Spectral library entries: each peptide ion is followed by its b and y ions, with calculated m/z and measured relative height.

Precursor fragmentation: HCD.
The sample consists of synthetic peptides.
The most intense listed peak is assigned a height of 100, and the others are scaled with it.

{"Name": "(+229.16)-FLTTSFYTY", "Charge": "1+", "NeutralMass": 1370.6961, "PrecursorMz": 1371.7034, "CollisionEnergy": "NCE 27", "peak_list": [[377.2386, 16, "b1"], [490.3227, 28, "b2"], [591.3704, 30, "b3"], [692.4180, 34, "b4"], [779.4501, 55, "b5"], [926.5185, 77, "b6"], [995.4720, 2, "y8"], [1089.5818, 100, "b7"], [1190.6295, 71, "b8"]]}

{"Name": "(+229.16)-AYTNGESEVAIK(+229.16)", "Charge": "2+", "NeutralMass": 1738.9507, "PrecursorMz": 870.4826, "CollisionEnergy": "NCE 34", "peak_list": [[301.2073, 65, "b1"], [376.2757, 100, "y1"], [464.2707, 39, "b2"], [489.3598, 36, "y2"], [560.3969, 41, "y3"], [565.3184, 18, "b3"], [659.4653, 18, "y4"], [679.3613, 13, "b4"], [736.3827, 6, "b5"], [788.5079, 5, "y5"], [865.4253, 17, "b6"], [875.5400, 14, "y6"], [952.4573, 6, "b7"], [1004.5825, 2, "y7"], [1061.6040, 8, "y8"], [1081.4999, 19, "b8"], [1175.6470, 5, "y9"], [1180.5684, 13, "b9"], [1251.6055, 14, "b10"], [1276.6946, 7, "y10"], [1364.6896, 6, "b11"], [1439.7579, 3, "y11"]]}

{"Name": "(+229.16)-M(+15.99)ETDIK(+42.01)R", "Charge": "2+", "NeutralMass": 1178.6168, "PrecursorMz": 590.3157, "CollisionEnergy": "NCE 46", "peak_list": [[175.1190, 100, "y1"], [345.2245, 10, "y2"], [377.2056, 5, "b1"], [458.3085, 61, "y3"], [573.3355, 20, "y4"], [674.3832, 8, "y5"], [722.3228, 4, "b4"], [803.4258, 5, "y6"]]}

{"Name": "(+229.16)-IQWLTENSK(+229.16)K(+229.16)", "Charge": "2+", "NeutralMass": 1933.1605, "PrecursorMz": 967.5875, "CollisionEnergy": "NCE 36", "peak_list": [[343.2543, 100, "b1"], [376.2757, 84, "y1"], [471.3128, 96, "b2"], [639.3951, 13, "y7^2"], [657.3922, 51, "b3"], [733.5336, 30, "y2"], [770.4763, 40, "b4"], [796.4641, 26, "y9^2"], [820.5657, 23, "y3"], [871.5239, 28, "b5"], [934.6086, 45, "y4"], [1000.5665, 27, "b6"], [1063.6511, 22, "y5"], [1164.6989, 88, "y6"], [1277.7830, 41, "y7"], [1463.8622, 38, "y8"], [1591.9208, 33, "y9"]]}

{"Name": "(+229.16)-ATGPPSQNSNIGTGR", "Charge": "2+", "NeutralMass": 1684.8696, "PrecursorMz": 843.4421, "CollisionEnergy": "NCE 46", "peak_list": [[175.1190, 32, "y1"], [232.1404, 12, "y2"], [301.2073, 79, "b1"], [333.1881, 6, "y3"], [390.2096, 22, "y4"], [402.2550, 50, "b2"], [459.2765, 100, "b3"], [503.2936, 16, "y5"], [556.3292, 18, "b4"], [614.3074, 1, "y12^2"], [617.3365, 10, "y6"], [704.3686, 11, "y7"], [740.4140, 15, "b6"], [818.4115, 9, "y8"], [868.4726, 10, "b7"], [946.4701, 5, "y9"], [982.5155, 4, "b8"], [1033.5021, 7, "y10"], [1069.5476, 2, "b9"], [1130.5549, 11, "y11"], [1183.5905, 4, "b10"], [1227.6077, 5, "y12"], [1284.6292, 6, "y13"], [1385.6768, 3, "y14"], [1511.7651, 2, "b14"]]}

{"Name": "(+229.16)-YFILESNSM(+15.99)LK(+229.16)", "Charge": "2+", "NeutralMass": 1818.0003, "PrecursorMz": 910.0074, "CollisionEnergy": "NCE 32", "peak_list": [[376.2757, 67, "y1"], [393.2336, 86, "b1"], [489.3598, 26, "y2"], [540.3019, 100, "b2"], [636.3952, 5, "y3"], [653.3860, 93, "b3"], [723.4272, 7, "y4"], [766.4701, 57, "b4"], [837.4702, 8, "y5"], [895.5127, 55, "b5"], [924.5022, 22, "y6"], [982.5447, 19, "b6"], [1053.5448, 16, "y7"], [1096.5876, 11, "b7"], [1166.6288, 20, "y8"], [1183.6196, 12, "b8"], [1279.7129, 9, "y9"], [1330.6550, 5, "b9"], [1426.7814, 12, "y10"], [1443.7391, 4, "b10"]]}

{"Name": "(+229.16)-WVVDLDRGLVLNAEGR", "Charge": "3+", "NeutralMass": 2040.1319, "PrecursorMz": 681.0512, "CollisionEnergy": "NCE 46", "peak_list": [[175.1190, 54, "y1"], [232.1404, 100, "y2"], [361.1830, 10, "y3"], [416.2495, 71, "b1"], [432.2201, 15, "y4"], [515.3179, 61, "b2"], [542.8147, 29, "y10^2"], [546.2631, 25, "y5"], [557.3163, 5, "b7^2"], [585.8271, 9, "b8^2"], [600.3282, 2, "y11^2"], [614.3864, 22, "b3"], [642.3691, 14, "b9^2"], [656.8702, 25, "y12^2"], [659.3471, 33, "y6"], [691.9033, 18, "b10^2"], [714.3837, 3, "y13^2"], [729.4133, 74, "b4"], [748.4454, 4, "b11^2"], [758.4155, 23, "y7"], [763.9179, 3, "y14^2"], [805.4668, 10, "b12^2"], [813.4521, 5, "y15^2"], [842.4974, 7, "b5"], [871.4996, 11, "y8"], [928.5211, 38, "y9"], [957.5243, 15, "b6"], [1199.6492, 2, "y11"], [1495.8834, 2, "b11"]]}

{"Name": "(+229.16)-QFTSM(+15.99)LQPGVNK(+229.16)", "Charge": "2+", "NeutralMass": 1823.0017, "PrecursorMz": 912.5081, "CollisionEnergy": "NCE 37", "peak_list": [[358.2288, 39, "b1"], [376.2757, 21, "y1"], [490.3187, 24, "y2"], [505.2972, 20, "b2"], [589.3871, 6, "y3"], [606.3448, 19, "b3"], [646.4086, 7, "y4"], [693.3769, 19, "b4"], [743.4613, 100, "y5"], [840.4123, 8, "b5"], [871.5199, 11, "y6"], [953.4964, 5, "b6"], [984.6039, 6, "y7"], [1081.5549, 7, "b7"]]}

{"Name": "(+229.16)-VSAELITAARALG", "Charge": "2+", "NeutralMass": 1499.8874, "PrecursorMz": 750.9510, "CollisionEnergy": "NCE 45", "peak_list": [[189.1234, 6, "y2"], [329.2386, 41, "b1"], [416.2707, 32, "b2"], [487.3078, 29, "b3"], [558.3358, 8, "y6"], [616.3503, 100, "b4"], [621.3744, 6, "b10^2"], [659.3835, 11, "y7"], [729.4344, 92, "b5"], [772.4676, 7, "y8"], [842.5185, 27, "b6"], [885.5516, 19, "y9"], [943.5662, 8, "b7"], [1014.6033, 9, "b8"], [1085.6404, 7, "b9"], [1172.6633, 21, "y12"]]}